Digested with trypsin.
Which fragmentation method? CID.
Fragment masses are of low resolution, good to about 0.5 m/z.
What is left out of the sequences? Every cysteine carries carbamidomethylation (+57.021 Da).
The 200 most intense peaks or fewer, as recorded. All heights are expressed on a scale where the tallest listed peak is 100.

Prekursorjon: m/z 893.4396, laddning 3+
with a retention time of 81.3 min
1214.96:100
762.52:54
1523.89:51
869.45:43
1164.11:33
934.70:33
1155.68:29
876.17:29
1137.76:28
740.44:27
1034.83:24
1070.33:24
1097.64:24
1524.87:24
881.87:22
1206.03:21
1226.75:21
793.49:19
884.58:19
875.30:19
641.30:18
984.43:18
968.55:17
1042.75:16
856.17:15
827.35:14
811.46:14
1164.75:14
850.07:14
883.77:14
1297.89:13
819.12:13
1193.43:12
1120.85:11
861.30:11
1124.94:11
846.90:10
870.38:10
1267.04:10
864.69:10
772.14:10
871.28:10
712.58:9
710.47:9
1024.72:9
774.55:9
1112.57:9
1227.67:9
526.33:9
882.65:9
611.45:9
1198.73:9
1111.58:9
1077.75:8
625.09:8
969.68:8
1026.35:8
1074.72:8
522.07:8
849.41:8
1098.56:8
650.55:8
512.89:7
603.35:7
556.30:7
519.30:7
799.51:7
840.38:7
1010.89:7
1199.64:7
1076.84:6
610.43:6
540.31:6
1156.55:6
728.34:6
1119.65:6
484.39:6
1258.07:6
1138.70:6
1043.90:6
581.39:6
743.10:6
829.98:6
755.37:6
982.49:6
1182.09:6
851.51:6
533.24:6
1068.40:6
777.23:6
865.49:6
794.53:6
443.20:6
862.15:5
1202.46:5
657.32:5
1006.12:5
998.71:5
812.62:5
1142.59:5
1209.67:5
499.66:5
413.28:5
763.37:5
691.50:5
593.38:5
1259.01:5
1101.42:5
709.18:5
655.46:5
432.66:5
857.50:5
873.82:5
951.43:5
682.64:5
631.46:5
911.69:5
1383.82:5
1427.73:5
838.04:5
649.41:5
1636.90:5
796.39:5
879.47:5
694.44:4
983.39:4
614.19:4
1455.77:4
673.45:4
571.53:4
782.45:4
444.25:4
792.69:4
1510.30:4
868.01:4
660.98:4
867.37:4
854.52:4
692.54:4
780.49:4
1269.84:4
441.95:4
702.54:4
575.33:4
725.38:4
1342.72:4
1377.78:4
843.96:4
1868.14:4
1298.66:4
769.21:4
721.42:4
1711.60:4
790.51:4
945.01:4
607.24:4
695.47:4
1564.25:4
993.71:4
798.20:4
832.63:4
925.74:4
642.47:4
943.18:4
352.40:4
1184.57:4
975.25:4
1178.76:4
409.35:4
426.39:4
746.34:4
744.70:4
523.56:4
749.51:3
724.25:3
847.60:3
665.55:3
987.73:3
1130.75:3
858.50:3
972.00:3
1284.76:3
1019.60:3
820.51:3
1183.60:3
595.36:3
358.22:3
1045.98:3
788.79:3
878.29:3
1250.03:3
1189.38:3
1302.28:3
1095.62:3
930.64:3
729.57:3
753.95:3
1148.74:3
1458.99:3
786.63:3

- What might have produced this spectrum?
  IHTSTATVACLPEAEEVEVDIHEK
Certainty: 0.99

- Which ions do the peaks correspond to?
  m/z 1214.96: y22 2+
m/z 762.52: y13 2+
m/z 1523.89: y13
m/z 869.45: y7
m/z 1164.11: y21 2+
m/z 934.70: y16 2+
m/z 1155.68: b11
m/z 1137.76: b11-H2O
m/z 740.44: y6
m/z 1034.83: y18 2+
m/z 1070.33: y19 2+
m/z 1097.64: y9
m/z 1524.87: y13 isotope
m/z 1226.75: y10
m/z 793.49: b8-H2O
m/z 641.30: y5
m/z 984.43: y17 2+
m/z 968.55: y8
m/z 1042.75: b10
m/z 856.17: b16 2+ or y23 3+
m/z 811.46: b8
m/z 1297.89: y11
m/z 819.12: y14 2+
m/z 1193.43: b22-H2O 2+
m/z 1120.85: y20 2+
m/z 846.90: b16-H2O 2+
m/z 870.38: y7 isotope
m/z 1267.04: b23 2+
m/z 712.58: b7
m/z 1024.72: b10-H2O
m/z 1227.67: y10 isotope
m/z 526.33: y4
m/z 611.45: b6
m/z 1111.58: y20-H2O 2+
m/z 969.68: y8 isotope
m/z 1098.56: y9 isotope
m/z 540.31: b5
m/z 1156.55: b11 isotope
m/z 1138.70: b11-H2O isotope
m/z 1043.90: b10 isotope
m/z 794.53: b8-H2O isotope
m/z 812.62: b8 isotope
m/z 413.28: y3
m/z 1636.90: y14
m/z 642.47: y5 isotope
m/z 352.40: b3

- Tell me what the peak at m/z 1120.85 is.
  m/z 1120.85 is due to y20 2+, that is, the last 20 residues (TATVACLPEAEEVEVDIHEK), charge 2+.

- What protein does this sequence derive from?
  Peptide chain release factor 1 (prfA, P45872), residues 195 to 218.